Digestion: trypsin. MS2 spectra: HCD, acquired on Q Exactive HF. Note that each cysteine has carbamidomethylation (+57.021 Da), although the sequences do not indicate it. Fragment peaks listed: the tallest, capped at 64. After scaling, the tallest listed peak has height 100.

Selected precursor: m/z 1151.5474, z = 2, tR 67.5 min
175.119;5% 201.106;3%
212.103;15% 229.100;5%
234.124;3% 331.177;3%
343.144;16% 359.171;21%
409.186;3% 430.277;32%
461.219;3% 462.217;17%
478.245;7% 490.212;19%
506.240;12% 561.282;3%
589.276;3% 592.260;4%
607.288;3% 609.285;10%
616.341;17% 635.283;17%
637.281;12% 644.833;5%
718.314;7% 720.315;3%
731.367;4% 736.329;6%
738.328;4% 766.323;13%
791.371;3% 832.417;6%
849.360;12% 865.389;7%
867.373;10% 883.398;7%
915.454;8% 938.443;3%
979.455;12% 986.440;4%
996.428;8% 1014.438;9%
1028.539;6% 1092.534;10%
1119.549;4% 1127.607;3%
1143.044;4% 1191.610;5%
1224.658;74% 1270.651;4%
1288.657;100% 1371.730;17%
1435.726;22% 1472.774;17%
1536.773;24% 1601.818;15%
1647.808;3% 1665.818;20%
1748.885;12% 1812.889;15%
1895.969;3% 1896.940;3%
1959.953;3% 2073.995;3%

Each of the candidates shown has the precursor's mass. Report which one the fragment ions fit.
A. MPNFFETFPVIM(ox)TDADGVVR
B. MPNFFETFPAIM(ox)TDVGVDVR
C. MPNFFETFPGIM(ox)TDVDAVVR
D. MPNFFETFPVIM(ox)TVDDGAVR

A, MPNFFETFPVIM(ox)TDADGVVR. Count of matched b and y ions: 23 for A, 17 for B, 17 for C and 21 for D.

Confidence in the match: 99%
Fragment ions:
ion	m/z
y1	175.119
y4	430.277
y6	616.341
y7	731.367
y8	832.417
y9	979.455
y10	1092.534
y11	1191.610
y12	1288.657
y12^2	644.833
y13	1435.726
y14	1536.773
y15	1665.818
y16	1812.889
y17	1959.953
y18	2073.995
b2	229.100
b3	343.144
b4	490.212
b5	637.281
b6	766.323
b7	867.373
b8	1014.438
y9-CH4SO	915.454
y10-CH4SO	1028.539
y11-CH4SO	1127.607
y12-CH4SO	1224.658
y12-H2O	1270.651
y13-CH4SO	1371.730
y14-CH4SO	1472.774
y15-CH4SO	1601.818
y15-H2O	1647.808
y16-CH4SO	1748.885
b7-H2O	849.360
b8-H2O	996.428
a2	201.106
a4	462.217
a5	609.285
a6	738.328
a8	986.440
precursor-CH4SO^2	1119.549
precursor-NH3^2	1143.044
internal PN	212.103
internal PNF	359.171
internal NFF	409.186
internal PNFF	506.240
internal PNFFE	635.283
internal PNFFET	736.329